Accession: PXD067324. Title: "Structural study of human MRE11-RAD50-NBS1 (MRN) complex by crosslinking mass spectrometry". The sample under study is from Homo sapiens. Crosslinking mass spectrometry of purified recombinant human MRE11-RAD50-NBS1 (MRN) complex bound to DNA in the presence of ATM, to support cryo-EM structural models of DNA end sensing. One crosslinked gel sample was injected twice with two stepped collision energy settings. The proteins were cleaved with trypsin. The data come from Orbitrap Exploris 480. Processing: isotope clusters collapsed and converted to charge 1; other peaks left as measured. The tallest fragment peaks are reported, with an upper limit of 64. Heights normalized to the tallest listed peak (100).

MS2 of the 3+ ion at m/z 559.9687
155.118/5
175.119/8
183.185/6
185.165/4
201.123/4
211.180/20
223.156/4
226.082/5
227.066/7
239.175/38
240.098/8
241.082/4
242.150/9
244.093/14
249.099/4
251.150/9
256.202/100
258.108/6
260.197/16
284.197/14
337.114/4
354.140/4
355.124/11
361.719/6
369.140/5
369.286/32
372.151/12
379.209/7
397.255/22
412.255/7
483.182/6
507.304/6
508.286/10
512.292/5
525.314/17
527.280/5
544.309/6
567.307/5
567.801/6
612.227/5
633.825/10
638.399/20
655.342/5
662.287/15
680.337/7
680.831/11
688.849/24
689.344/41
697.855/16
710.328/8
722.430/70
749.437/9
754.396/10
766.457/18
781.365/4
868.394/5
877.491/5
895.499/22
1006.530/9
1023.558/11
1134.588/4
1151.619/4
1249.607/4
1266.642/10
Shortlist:
- (+57.02)-LIQDQQEQIQHLK | 85%
- another sequence or form | 15%
Modifications: carbamidomethylation on the N-terminus
Theoretical neutral mass: 1676.8846 Da
Protein match: DNA repair protein RAD50 (RAD50, Q92878)
Protein positions: 852-864
Taxon: Homo sapiens
Order not shown by the fragments: L12-K13
Interpreted peaks:
223.156: internal HL-CO
240.098: internal QE-H2O
242.150: internal IQ
244.093: internal QD
251.150: internal HL
256.202: a2
258.108: internal QE
260.197: y2
284.197: b2
372.151: internal QDQ
379.209: internal IQH
397.255: y3
412.255: b3
507.304: y4-H2O
508.286: y4-NH3
525.314: y4
527.280: b4
567.307: y9-H2O++
567.801: y9-NH3++
633.825: y10++
638.399: y5
655.342: b5
688.849: y11-H2O++
689.344: y11-NH3++
697.855: y11++
749.437: y6-NH3
754.396: y12++
766.457: y6
877.491: y7-H2O
895.499: y7
1006.530: y8-NH3
1023.558: y8
1134.588: y9-NH3
1151.619: y9
1249.607: y10-NH3
1266.642: y10